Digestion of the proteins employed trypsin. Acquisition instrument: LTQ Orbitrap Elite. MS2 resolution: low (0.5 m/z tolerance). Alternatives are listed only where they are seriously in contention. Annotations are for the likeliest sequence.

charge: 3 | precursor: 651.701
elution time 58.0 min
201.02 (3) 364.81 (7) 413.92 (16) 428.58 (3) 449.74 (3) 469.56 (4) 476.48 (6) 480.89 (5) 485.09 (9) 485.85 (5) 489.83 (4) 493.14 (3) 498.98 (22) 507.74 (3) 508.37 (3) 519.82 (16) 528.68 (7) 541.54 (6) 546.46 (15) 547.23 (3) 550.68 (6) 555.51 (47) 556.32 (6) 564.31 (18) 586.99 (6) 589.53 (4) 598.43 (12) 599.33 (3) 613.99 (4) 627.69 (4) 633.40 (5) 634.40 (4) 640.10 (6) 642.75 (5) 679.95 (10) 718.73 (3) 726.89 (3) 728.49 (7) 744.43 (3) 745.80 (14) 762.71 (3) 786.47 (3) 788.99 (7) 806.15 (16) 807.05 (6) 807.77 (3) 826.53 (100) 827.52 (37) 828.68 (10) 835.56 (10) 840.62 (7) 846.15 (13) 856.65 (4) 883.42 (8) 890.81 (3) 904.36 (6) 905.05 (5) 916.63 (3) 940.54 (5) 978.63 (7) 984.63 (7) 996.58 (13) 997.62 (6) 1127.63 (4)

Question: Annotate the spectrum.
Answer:
  598.43 y(5)+
  826.53 y(7)+ +PM
  413.92 y(7)++
  984.63 y(9)+ +SA
  856.65 b(7)+
  1127.63 b(10)+ +LSA
  564.31 b(10)++
  726.89 b(13)++ +PMP
  519.82 b(9)-H2O++
  555.51 b(10)-H2O++
  599.33 y(5)+ isotope
  827.52 y(7)+ isotope

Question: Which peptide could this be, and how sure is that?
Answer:
* ERQLSELLSAPMPLLQK, 99%

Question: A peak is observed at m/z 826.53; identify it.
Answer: The ion at m/z 826.53 is y(7)+, corresponding to the last 7 residues (PMPLLQK), charge 1+.